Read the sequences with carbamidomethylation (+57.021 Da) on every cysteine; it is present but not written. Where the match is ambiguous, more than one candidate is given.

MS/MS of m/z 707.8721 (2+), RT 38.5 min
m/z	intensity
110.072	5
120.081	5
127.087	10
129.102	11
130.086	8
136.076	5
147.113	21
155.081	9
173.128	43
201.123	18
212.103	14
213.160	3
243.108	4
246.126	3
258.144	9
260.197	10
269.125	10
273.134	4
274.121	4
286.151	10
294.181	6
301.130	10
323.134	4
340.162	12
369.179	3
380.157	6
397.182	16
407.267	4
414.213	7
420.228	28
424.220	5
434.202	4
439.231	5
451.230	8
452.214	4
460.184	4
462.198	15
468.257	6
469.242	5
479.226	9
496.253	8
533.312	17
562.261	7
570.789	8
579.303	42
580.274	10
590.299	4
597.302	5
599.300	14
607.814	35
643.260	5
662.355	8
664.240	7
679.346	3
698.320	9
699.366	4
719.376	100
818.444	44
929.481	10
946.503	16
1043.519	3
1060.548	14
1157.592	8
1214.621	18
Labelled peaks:
147.113,y1 +K
260.197,y2 +I
420.228,y3 +C
533.312,y4 +I
662.355,y5 +E
719.376,y6 +G
818.444,y7 +V
946.503,y8 +Q
1060.548,y9 +N
1157.592,y10 +P
579.303,y10++
1214.621,y11 +G
607.814,y11++
201.123,b2 +SL
258.144,b3 +G
469.242,b5 +PN
597.302,b6 +Q
129.102,y1-H2O
130.086,y1-NH3
929.481,y8-NH3
1043.519,y9-NH3
570.789,y10-NH3++
599.300,y11-NH3++
451.230,b5-H2O
452.214,b5-NH3
580.274,b6-NH3
679.346,b7-NH3
173.128,a2
127.087,int GP-CO
155.081,int GP
212.103,int PN
243.108,int NQ
246.126,int IC-CO
269.125,int GPN
274.121,int IC
340.162,int PNQ
397.182,int GPNQ
439.231,int PNQV
460.184,int GEIC
496.253,int PNQVG
Interpretation: SLGPNQVGEICIK, 0.99
Modified residues: only the fixed ones
Theoretical neutral mass: 1413.7286 Da
Matched intensity: 81%
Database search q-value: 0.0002
Protein's organism: Psylliodes chrysocephalus
Neutral mass: 1413.730 Da
Order taken from the database: S1-L2

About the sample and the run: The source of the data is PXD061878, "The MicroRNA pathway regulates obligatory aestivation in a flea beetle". Sample from Psylliodes chrysocephalus. Conditions of this sample: material: whole body, adult females (pool of 4). The proteins underwent trypsin digestion. Acquired on Q Exactive with HCD.